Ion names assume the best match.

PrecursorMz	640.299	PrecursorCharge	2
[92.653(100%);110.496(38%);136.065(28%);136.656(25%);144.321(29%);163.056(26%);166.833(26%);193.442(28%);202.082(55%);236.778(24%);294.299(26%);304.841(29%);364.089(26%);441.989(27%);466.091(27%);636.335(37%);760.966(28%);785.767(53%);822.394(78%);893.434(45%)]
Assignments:
ion	m/z
y6	636.335
y8 +GE	822.394
y9 +A	893.434
b3 +GGS	202.082
Candidate sequences:
#1 GGSGGAAGEGFDVAK | 0.90
Modifications: none | Formula: C53H82N16O21 | Theoretical neutral mass: 1278.5840 Da | Explained intensity: 28% | Bonds covered: 4 of 14 | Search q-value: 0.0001 | Observed mass: 1278.583 Da | Residues whose order the peaks leave open: G1-S3, G4-A6, G8-E9, G10-K15

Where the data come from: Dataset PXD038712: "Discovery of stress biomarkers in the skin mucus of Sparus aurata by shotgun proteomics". In terms of species, the sample is from Sparus aurata. The digesting enzyme was trypsin. The instrument in this experiment was Q Exactive.